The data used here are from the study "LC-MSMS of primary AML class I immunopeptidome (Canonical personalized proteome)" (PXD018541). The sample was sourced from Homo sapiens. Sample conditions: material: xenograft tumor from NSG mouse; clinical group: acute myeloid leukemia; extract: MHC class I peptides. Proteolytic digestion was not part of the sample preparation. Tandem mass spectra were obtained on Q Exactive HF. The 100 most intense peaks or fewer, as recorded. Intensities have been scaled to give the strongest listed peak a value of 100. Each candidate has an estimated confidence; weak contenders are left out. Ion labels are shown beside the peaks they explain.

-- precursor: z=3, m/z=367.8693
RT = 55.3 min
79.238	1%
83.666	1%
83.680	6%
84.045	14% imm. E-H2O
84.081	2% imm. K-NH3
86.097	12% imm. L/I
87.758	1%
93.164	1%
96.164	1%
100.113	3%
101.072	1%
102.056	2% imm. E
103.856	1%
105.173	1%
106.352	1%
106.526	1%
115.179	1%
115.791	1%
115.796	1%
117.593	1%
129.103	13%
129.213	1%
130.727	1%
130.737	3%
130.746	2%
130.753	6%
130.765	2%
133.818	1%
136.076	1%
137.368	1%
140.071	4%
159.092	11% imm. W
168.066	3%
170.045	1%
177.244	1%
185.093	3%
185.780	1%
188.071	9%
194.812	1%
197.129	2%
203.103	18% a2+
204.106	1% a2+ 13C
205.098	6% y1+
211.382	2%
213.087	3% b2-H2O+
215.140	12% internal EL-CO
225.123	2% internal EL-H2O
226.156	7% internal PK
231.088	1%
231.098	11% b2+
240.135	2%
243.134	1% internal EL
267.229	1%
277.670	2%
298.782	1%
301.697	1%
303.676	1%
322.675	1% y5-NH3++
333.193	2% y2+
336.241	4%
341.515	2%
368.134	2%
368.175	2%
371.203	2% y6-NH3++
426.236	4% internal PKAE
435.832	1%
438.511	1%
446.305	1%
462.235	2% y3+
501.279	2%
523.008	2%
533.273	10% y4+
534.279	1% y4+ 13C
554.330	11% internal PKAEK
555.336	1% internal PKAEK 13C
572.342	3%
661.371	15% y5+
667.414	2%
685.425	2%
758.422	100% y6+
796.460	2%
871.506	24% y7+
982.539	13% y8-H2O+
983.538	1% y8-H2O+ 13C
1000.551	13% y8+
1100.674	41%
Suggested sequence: TELPKAEKW
Conf.: firm
Close rivals: none in contention
Chemical formula: C51H80N12O15 | Precursor error: -0.5 ppm | Bond coverage: 8 of 8 | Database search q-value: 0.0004 | Organism: Homo sapiens | Neutral mass: 1100.586 Da